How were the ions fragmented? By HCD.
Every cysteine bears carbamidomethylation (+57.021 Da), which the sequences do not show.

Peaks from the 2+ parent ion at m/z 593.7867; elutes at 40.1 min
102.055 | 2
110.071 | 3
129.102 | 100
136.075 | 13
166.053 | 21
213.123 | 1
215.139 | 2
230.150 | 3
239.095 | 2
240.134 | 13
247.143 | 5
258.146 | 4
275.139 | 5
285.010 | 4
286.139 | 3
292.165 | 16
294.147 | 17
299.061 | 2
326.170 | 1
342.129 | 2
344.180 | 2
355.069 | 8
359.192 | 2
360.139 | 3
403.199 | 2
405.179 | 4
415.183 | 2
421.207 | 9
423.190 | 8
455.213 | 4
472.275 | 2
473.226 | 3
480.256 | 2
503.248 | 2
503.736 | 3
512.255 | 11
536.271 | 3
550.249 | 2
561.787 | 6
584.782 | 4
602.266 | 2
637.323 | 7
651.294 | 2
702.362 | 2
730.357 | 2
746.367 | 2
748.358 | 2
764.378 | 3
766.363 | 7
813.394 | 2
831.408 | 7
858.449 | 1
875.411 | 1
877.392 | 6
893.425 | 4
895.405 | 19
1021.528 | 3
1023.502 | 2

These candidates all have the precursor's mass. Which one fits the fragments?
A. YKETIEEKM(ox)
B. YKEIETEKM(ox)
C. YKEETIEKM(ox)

C: YKEETIEKM(ox). Compare the matched b and y ions: 12 for A, 12 for B and 16 for C.

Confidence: firm, 99%
Fragment matches: 166.053 is y1; 294.147 is y2; 423.190 is y3; 536.271 is y4; 637.323 is y5; 766.363 is y6; 895.405 is y7; 1023.502 is y8; 512.255 is y8^2; 292.165 is b2; 421.207 is b3; 550.249 is b4; 651.294 is b5; 764.378 is b6; 893.425 is b7; 1021.528 is b8; 230.150 is y2-CH4SO; 359.192 is y3-CH4SO; 405.179 is y3-H2O; 472.275 is y4-CH4SO; 702.362 is y6-CH4SO; 748.358 is y6-H2O; 831.408 is y7-CH4SO; 877.392 is y7-H2O; 480.256 is y8-CH4SO^2; 503.248 is y8-H2O^2; 503.736 is y8-NH3^2; 275.139 is b2-NH3; 403.199 is b3-H2O; 746.367 is b6-H2O; 875.411 is b7-H2O; 561.787 is parent-CH4SO^2; 584.782 is parent-H2O^2; 215.139 is internal-TI; 240.134 is internal-KE-H2O; 258.146 is internal-KE; 326.170 is internal-ETI-H2O; 342.129 is internal-EET-H2O; 344.180 is internal-ETI; 360.139 is internal-EET; 473.226 is internal-EETI; 102.055 is imm E; 136.075 is imm Y